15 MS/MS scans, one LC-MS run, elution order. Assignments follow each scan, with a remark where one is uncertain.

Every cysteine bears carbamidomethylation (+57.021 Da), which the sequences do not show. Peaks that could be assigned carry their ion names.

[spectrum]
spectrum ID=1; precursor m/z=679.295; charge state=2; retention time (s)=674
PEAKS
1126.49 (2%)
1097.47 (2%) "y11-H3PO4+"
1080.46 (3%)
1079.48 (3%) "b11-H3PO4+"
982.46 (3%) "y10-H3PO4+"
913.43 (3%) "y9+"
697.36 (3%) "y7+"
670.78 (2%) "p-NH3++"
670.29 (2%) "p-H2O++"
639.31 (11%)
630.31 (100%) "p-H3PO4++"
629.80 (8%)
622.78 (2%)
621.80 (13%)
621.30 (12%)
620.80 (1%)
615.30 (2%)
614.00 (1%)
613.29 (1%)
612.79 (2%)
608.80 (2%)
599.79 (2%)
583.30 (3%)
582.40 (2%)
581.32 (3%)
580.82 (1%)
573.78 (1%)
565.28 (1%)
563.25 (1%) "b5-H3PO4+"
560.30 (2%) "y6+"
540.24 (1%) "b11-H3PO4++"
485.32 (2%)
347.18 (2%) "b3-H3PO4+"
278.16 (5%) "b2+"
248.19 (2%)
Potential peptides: {"R[Label:13C(6)]DS[Phospho]SEHGAGGHR[Label:13C(6)]": 0.90}
Modified residues: a heavy SILAC label on R1, phosphorylation on S3 and a heavy SILAC label on R12; Monoisotopic mass: 1356.5723 Da; Share of listed intensity explained: 62%; Residues the ladder does not order: R1-D2, S4-E5, G7-R12

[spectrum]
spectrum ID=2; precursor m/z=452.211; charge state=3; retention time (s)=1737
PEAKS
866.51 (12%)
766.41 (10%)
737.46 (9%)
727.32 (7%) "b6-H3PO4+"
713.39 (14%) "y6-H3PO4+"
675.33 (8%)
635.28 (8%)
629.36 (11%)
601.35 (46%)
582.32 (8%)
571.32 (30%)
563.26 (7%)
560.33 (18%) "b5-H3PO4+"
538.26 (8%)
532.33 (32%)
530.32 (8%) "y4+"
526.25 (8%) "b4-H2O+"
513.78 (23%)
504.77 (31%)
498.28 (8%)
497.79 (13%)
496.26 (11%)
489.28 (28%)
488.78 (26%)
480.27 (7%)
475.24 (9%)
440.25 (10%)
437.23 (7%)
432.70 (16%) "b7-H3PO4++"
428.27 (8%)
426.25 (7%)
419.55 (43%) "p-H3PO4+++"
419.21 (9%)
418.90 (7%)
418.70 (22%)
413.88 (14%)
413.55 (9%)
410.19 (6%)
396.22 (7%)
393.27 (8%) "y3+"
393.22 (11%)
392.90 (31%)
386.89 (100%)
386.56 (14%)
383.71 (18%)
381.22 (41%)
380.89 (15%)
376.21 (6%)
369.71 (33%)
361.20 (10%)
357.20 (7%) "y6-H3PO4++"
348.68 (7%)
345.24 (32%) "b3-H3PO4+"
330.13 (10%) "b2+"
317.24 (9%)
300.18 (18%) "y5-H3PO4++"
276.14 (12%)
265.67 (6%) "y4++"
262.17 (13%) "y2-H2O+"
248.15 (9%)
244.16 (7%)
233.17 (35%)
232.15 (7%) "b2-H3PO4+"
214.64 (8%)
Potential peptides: {"R[Label:13C(6)]S[Phospho]LTNS[Phospho]HLEK[Label:2H(4)]": 0.98}
Modified residues: a heavy SILAC label on R1, phosphorylation on S2, phosphorylation on S6 and a SILAC label on K10; Monoisotopic mass: 1353.6088 Da; Share of listed intensity explained: 21%; Residues the ladder does not order: R1-S2, L3-S6, L8-K10

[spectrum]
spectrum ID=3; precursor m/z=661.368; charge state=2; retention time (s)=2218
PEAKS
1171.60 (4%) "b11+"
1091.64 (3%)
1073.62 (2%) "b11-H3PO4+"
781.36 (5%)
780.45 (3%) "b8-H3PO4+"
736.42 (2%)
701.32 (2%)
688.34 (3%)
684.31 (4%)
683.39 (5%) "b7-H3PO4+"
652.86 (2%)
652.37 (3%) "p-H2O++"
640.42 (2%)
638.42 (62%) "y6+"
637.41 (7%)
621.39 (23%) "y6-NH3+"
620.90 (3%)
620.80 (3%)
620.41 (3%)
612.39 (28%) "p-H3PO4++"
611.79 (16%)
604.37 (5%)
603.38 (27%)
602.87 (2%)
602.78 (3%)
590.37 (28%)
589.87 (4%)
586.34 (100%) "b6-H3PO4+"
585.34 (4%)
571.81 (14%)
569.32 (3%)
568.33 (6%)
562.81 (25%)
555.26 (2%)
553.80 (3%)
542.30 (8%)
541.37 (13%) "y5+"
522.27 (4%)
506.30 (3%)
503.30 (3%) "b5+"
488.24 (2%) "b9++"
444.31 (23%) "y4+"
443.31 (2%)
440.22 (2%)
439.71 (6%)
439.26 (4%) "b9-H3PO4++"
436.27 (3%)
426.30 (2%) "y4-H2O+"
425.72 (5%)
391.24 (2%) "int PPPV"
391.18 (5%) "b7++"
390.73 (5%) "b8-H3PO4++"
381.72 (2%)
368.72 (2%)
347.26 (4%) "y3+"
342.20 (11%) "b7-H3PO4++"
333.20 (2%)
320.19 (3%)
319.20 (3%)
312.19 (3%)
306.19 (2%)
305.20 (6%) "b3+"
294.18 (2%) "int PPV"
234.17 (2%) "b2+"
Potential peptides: {"R[Label:13C(6)]AAPTT[Phospho]PPPPVK[Label:2H(4)]": 0.95}
Modified residues: a heavy SILAC label on R1, phosphorylation on T6 and a SILAC label on K12; Monoisotopic mass: 1320.7200 Da; Share of listed intensity explained: 58%; Residues the ladder does not order: R1-A2, P4-T5, P10-V11

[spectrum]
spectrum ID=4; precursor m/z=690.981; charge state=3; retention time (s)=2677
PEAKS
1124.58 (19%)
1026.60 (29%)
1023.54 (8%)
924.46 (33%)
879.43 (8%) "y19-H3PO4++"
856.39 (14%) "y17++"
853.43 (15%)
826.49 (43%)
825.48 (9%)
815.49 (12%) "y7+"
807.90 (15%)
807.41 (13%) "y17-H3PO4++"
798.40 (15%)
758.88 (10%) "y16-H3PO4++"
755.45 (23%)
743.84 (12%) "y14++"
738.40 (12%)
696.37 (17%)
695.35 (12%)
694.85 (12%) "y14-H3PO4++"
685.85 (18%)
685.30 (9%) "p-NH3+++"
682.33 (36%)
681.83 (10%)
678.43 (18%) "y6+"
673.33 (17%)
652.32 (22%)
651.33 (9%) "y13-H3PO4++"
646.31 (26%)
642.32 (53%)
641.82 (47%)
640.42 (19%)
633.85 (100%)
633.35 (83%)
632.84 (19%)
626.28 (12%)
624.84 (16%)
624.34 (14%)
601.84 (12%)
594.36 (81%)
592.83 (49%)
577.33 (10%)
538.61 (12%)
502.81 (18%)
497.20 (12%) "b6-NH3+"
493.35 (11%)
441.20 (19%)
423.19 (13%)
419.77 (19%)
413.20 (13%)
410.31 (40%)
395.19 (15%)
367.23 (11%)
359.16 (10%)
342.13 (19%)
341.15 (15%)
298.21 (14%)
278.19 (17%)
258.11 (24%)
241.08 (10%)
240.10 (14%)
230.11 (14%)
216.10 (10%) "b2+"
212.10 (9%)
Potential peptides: {"QSSGPGASSGTS[Phospho]GDHGELVVR[Label:13C(6)]": 0.35, "QSSGPGASS[Phospho]GTSGDHGELVVR[Label:13C(6)]": 0.30, "QSSGPGASSGT[Phospho]SGDHGELVVR[Label:13C(6)]": 0.15, "QSSGPGAS[Phospho]SGTSGDHGELVVR[Label:13C(6)]": 0.05}
The site of the modification is ambiguous.

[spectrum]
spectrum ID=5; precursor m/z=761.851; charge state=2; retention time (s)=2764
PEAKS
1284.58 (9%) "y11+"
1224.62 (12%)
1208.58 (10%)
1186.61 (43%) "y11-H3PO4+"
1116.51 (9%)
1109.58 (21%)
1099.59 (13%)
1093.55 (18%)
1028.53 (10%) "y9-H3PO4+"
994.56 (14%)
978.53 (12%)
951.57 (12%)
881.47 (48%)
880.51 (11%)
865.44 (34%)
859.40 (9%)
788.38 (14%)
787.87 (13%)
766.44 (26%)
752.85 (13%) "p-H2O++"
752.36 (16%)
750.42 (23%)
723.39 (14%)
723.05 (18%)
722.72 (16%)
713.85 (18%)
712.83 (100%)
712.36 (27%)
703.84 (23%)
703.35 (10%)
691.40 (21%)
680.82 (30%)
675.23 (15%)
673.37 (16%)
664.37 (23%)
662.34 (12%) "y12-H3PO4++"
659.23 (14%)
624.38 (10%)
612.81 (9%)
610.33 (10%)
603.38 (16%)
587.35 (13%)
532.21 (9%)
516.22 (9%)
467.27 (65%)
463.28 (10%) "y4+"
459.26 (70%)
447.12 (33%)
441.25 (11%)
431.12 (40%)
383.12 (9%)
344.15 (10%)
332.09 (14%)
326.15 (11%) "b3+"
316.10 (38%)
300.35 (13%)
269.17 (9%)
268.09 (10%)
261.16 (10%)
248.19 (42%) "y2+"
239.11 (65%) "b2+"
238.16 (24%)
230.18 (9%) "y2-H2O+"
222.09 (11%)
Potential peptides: {"THSAS[Phospho]FYSVSQPK[Label:2H(4)]": 0.65, "THSASFYS[Phospho]VSQPK[Label:2H(4)]": 0.35}
The site of the modification is ambiguous.

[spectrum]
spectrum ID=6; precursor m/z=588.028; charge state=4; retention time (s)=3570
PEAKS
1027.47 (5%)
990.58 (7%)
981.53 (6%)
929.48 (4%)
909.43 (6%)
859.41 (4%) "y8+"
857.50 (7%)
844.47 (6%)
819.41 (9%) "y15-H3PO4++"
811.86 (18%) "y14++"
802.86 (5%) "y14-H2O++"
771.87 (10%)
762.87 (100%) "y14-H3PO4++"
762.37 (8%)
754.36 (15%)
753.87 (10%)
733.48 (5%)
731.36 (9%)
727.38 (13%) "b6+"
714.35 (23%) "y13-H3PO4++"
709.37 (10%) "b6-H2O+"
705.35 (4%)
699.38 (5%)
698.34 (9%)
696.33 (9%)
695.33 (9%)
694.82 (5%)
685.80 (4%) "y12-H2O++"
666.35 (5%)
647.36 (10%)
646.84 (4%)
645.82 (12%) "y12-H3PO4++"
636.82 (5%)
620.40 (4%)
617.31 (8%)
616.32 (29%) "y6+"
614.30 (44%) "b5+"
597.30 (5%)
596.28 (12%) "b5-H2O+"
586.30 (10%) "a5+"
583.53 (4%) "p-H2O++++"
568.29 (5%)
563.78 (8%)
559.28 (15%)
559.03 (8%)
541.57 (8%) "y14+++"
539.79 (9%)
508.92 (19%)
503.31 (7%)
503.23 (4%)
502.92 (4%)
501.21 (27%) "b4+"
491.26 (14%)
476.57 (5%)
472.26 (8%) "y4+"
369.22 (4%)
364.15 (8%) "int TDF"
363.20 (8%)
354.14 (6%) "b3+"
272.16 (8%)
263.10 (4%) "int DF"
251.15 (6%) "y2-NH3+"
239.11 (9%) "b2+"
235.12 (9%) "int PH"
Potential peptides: {"HTDFLLPHER[Label:13C(6)]AS[Phospho]QDGSGFSR[Label:13C(6)]": 0.99}
Modified residues: a heavy SILAC label on R10, phosphorylation on S12 and a heavy SILAC label on R20; Monoisotopic mass: 2348.0738 Da; Share of listed intensity explained: 56%; Residues the ladder does not order: H1-T2, P7-S12, Q13-D14, G15-S16, G17-R20

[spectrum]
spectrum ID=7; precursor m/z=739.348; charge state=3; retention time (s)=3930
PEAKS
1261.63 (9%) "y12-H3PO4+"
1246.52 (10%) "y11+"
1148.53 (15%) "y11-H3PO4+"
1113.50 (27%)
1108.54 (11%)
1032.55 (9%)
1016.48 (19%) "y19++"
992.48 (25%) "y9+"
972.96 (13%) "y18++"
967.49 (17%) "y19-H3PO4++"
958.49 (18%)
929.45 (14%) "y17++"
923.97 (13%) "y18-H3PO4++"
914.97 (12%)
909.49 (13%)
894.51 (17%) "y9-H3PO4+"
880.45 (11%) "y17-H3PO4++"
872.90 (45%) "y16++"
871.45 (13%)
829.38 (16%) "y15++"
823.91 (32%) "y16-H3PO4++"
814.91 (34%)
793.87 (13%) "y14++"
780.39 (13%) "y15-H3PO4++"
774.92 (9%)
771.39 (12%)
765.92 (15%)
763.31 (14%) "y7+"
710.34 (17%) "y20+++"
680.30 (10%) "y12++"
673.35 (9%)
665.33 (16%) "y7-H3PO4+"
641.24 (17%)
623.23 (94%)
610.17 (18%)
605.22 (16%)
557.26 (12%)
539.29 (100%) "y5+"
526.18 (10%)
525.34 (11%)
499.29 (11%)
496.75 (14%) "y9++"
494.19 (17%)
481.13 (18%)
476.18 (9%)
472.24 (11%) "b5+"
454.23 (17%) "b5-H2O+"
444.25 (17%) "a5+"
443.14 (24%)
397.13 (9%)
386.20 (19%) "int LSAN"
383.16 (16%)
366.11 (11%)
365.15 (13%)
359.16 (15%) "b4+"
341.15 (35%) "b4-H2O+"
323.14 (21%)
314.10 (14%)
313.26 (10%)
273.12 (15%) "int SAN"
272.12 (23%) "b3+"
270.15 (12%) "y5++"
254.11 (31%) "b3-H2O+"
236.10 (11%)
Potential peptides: {"SPSSLSANIISS[Phospho]PK[Label:2H(4)]GS[Phospho]PSSSR[Label:13C(6)]": 0.90, "SPSSLSANIIS[Phospho]SPK[Label:2H(4)]GS[Phospho]PSSSR[Label:13C(6)]": 0.10}
The site of the modification is ambiguous.
Modified residues: phosphorylation on S12, a SILAC label on K14, phosphorylation on S16 and a heavy SILAC label on R21; Monoisotopic mass: 2215.0168 Da; Share of listed intensity explained: 54%; Residues the ladder does not order: N8-I9, S11-S12, P13-K14, G15-S16, P17-R21

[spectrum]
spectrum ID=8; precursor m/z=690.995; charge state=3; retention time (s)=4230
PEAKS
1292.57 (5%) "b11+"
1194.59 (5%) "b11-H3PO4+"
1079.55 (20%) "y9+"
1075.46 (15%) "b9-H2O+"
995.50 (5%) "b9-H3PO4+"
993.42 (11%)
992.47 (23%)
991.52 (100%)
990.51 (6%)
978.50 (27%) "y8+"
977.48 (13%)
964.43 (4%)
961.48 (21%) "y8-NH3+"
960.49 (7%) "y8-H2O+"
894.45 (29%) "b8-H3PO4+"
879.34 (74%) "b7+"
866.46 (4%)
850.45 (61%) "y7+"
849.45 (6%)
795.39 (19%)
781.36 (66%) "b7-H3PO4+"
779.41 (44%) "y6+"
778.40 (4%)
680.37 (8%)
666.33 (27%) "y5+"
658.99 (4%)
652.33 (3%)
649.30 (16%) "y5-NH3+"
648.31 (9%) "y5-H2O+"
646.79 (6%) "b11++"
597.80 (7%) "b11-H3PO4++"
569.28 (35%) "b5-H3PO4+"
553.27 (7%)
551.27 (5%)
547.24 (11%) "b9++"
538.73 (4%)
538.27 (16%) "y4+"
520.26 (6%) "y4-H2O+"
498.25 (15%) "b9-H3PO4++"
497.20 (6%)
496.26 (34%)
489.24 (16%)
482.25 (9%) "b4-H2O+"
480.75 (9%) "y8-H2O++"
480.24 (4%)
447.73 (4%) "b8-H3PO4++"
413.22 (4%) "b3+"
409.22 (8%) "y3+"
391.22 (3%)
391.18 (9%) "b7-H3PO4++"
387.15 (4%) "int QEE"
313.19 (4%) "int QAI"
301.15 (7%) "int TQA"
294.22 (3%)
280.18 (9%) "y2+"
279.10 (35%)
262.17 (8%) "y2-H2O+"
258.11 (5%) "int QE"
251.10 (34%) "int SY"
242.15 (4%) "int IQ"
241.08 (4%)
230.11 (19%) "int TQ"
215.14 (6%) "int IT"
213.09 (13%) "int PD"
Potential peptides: {"R[Label:13C(6)]SYSS[Phospho]PDITQAIQEEEK[Label:2H(4)]": 0.65, "R[Label:13C(6)]SYS[Phospho]SPDITQAIQEEEK[Label:2H(4)]": 0.35}
The site of the modification is ambiguous.

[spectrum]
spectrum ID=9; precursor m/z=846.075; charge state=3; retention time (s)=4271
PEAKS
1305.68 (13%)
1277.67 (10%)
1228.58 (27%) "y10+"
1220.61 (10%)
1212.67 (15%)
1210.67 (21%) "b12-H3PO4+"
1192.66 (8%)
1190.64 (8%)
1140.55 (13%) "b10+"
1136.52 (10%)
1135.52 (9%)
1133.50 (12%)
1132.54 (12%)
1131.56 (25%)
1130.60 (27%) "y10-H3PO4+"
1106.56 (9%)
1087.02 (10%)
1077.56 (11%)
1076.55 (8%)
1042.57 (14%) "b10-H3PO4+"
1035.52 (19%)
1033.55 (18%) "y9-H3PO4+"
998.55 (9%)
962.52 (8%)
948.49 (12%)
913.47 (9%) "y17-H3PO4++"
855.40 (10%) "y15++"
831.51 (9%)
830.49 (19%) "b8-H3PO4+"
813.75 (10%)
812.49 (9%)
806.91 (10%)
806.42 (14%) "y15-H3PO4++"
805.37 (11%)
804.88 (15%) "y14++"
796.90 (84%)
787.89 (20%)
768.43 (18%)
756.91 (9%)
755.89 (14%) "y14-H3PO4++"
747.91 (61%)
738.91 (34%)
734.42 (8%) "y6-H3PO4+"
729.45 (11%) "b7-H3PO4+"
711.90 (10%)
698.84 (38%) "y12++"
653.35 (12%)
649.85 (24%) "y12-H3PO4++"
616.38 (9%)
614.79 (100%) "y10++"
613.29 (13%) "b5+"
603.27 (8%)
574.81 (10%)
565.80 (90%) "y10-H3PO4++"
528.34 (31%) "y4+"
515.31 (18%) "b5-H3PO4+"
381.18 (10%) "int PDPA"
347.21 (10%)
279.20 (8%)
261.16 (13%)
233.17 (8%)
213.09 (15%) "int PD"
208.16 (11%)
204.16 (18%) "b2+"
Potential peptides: {"AK[Label:2H(4)]S[Phospho]ELTLTPDPAPPMAHS[Phospho]PLHR[Label:13C(6)]": 0.90}
Modified residues: a SILAC label on K2, phosphorylation on S3, phosphorylation on S18 and a heavy SILAC label on R22; Monoisotopic mass: 2535.1991 Da; Share of listed intensity explained: 49%; Residues the ladder does not order: A1-K2, S3-L5, T6-L7, P9-D10, P11-A12, P13-S18, P19-R22

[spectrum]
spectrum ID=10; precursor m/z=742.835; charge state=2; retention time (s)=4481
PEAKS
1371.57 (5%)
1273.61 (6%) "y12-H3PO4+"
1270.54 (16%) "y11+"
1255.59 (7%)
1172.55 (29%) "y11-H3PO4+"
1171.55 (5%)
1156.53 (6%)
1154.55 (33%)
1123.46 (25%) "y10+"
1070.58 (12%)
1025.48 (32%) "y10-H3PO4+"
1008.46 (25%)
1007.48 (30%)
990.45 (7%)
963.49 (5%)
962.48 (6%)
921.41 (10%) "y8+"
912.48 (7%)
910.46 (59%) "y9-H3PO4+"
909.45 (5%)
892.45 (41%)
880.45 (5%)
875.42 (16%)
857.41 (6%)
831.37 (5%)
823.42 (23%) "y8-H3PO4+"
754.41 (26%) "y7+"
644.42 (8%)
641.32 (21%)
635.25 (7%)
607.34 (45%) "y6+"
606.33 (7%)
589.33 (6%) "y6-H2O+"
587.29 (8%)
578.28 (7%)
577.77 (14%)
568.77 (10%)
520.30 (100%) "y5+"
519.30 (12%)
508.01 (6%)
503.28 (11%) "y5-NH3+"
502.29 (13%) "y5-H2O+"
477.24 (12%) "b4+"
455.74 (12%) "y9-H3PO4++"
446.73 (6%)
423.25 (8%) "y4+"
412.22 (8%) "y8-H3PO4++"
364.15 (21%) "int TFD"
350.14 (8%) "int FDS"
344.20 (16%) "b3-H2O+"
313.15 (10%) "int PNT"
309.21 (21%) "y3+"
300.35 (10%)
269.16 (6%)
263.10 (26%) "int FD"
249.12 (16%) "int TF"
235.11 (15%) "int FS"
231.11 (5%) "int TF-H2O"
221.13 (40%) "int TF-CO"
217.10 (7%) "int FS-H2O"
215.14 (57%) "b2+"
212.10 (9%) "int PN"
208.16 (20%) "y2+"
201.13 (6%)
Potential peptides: {"LTFDSS[Phospho]FSPNTGK[Label:2H(4)]": 0.98}
Modified residues: phosphorylation on S6 and a SILAC label on K13; Monoisotopic mass: 1483.6534 Da; Share of listed intensity explained: 67%; Residues the ladder does not order: L1-T2, G12-K13

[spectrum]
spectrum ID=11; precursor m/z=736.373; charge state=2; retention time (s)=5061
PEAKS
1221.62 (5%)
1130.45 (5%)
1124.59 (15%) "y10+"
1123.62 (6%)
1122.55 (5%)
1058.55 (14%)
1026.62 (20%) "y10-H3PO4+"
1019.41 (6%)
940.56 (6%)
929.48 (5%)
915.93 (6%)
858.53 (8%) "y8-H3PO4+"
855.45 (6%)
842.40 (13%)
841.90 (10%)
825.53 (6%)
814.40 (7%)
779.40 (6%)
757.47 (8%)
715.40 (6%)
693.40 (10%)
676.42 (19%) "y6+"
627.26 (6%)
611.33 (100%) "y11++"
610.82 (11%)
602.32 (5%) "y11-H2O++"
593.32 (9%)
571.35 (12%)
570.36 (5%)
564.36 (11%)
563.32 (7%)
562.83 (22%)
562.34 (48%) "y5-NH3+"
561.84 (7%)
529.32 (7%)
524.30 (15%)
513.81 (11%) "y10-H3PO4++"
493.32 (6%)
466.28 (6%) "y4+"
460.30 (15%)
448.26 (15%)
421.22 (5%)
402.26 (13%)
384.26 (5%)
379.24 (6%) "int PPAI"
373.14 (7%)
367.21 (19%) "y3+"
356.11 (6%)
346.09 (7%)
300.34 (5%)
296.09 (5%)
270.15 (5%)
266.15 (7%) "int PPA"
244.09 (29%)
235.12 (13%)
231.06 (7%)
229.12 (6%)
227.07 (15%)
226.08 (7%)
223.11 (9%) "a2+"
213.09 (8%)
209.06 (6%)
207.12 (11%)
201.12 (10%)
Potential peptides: {"YSPPAIS[Phospho]PLVSEK[Label:2H(4)]": 0.99}
Modified residues: phosphorylation on S7 and a SILAC label on K13; Monoisotopic mass: 1470.7309 Da; Share of listed intensity explained: 38%; Residues the ladder does not order: Y1-S2, P4-S7, P8-L9, S11-K13

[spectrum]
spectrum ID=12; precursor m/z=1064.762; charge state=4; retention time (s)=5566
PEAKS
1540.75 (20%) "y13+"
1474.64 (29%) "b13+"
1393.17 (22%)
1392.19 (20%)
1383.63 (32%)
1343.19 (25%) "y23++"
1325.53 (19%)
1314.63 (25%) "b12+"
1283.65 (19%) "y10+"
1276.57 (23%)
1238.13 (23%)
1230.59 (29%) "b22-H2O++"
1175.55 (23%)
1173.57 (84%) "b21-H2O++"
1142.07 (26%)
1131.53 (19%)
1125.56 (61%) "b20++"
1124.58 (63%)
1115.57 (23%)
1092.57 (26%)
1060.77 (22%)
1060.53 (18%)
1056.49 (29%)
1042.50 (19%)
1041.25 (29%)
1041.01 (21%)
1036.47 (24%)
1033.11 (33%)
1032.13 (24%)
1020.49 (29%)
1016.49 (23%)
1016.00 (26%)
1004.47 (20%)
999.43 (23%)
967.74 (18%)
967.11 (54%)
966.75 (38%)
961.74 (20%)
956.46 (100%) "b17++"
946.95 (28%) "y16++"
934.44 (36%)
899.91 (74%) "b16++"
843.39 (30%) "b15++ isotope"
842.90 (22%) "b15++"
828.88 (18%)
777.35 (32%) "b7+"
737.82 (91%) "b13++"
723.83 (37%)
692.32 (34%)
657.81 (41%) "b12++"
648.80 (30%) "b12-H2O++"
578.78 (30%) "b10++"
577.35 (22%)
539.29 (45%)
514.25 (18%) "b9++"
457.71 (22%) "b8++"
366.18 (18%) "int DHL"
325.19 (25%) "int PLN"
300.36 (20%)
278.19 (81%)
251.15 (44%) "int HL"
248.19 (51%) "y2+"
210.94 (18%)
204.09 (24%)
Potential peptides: {"DR[Label:13C(6)]EGPTDHLESACPLNLPLQNNHTAADM[Oxidation]Y[Phospho]LSPVR[Label:13C(6)]SPK[Label:2H(4)]": 0.85, "none of these": 0.15}
Modified residues: a heavy SILAC label on R2, oxidation on M28, phosphorylation on Y29, a heavy SILAC label on R34 and a SILAC label on K37; Monoisotopic mass: 4255.0168 Da; Share of listed intensity explained: 46%; Residues the ladder does not order: D1-D7, S11-A12, P18-Q20, N22-T24, A25-D27, M28-S35, P36-K37

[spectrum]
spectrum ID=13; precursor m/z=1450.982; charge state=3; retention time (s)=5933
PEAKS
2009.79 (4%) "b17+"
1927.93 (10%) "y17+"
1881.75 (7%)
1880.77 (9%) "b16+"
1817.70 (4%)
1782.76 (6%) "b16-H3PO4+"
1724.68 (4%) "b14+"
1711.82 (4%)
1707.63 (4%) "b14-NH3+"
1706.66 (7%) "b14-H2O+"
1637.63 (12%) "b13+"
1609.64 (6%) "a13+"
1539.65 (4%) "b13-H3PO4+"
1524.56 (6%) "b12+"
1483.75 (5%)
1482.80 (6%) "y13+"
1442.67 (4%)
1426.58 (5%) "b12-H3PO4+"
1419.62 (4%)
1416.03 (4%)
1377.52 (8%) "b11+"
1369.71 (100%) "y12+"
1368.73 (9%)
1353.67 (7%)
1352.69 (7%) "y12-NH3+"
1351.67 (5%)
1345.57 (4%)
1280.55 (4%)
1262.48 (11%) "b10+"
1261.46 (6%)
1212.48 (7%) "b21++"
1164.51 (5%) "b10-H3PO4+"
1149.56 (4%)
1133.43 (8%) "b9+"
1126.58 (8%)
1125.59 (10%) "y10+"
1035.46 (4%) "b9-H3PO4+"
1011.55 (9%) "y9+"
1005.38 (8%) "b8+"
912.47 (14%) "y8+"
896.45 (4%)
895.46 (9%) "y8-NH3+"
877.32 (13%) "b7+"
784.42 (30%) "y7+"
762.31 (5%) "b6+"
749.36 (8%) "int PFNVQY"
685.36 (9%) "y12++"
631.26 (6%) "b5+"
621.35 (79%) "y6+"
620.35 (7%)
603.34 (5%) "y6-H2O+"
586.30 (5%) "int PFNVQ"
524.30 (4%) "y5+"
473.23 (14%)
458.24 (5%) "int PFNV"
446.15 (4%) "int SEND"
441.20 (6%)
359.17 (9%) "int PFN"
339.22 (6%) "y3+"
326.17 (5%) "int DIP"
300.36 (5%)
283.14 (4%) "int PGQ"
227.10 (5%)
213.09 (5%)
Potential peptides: {"VR[Label:13C(6)]S[Phospho]SDMDQQEDM[Oxidation]ISGVENSNVSENDIPFNVQYPGQTSK[Label:2H(4)]": 0.55, "VR[Label:13C(6)]SS[Phospho]DMDQQEDM[Oxidation]ISGVENSNVSENDIPFNVQYPGQTSK[Label:2H(4)]": 0.40}
The site of the modification is ambiguous.

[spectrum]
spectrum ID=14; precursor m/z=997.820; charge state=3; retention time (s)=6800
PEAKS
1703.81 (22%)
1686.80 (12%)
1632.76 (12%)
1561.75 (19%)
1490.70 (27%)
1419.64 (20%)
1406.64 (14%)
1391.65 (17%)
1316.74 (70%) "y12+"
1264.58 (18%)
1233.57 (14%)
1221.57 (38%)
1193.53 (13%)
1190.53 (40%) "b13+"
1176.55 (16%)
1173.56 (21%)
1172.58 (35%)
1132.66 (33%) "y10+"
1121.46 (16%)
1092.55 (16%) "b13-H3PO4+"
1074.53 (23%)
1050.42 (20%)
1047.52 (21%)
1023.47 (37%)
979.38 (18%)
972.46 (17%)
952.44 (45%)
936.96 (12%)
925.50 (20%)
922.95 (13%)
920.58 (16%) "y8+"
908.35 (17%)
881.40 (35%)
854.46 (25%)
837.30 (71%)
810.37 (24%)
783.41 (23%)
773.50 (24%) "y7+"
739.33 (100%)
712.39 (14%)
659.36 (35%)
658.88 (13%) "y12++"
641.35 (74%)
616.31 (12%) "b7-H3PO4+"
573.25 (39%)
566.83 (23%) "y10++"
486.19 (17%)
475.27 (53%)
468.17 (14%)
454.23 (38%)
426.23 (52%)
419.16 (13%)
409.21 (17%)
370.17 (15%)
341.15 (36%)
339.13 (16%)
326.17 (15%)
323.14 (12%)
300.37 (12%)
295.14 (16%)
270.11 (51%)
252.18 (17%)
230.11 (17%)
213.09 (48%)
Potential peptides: {"APPPPSS[Phospho]PPPGGAPDGSEPSPDFPALLVEK[Label:2H(4)]": 0.45, "APPPPS[Phospho]SPPPGGAPDGSEPSPDFPALLVEK[Label:2H(4)]": 0.10, "none of these": 0.45}
The site of the modification is ambiguous.

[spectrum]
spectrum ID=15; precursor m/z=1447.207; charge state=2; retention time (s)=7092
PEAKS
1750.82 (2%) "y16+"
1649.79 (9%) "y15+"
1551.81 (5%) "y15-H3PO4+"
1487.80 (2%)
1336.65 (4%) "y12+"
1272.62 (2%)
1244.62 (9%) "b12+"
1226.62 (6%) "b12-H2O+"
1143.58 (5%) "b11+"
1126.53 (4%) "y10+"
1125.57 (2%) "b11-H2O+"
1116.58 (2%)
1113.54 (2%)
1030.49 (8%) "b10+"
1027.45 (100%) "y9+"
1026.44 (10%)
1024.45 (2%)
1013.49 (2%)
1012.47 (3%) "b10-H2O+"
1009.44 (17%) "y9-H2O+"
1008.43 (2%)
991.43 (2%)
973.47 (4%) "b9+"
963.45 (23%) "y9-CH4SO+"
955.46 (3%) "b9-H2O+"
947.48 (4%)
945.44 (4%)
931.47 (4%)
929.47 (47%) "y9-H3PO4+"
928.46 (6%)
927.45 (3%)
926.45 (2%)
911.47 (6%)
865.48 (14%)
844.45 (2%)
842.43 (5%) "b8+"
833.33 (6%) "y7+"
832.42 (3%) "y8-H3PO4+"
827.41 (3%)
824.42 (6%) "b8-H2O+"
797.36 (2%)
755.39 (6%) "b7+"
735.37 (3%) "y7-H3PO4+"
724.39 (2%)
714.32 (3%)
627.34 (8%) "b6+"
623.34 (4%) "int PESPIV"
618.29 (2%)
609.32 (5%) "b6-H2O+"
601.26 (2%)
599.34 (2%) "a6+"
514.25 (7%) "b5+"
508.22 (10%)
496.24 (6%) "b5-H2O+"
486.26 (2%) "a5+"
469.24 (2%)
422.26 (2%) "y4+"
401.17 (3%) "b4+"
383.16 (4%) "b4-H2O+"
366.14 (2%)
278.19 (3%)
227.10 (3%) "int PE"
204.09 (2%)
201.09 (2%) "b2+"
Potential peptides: {"EAEALLQSMGLTPESPIVPPPM[Oxidation]S[Phospho]PSSK[Label:2H(4)]": 0.95}
Modified residues: oxidation on M22, phosphorylation on S23 and a SILAC label on K27; Monoisotopic mass: 2892.3840 Da; Share of listed intensity explained: 76%; Residues the ladder does not order: E1-A2, E3-A4, P13-S15, P16-I17, P21-S23, P24-K27

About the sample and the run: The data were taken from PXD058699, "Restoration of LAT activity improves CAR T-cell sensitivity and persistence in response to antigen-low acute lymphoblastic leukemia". The sample was obtained from Homo sapiens. Conditions of this sample: strain: Jurkat (CD22BBz CAR clone) co-incubated with NALM6; material: cells; time: 15 min co-incubation; extract: phosphopeptides (TiO2 and Fe-NTA enrichment); fraction: high pH fraction 11. Cleaved with trypsin. Acquisition: HCD on Q Exactive HF-X.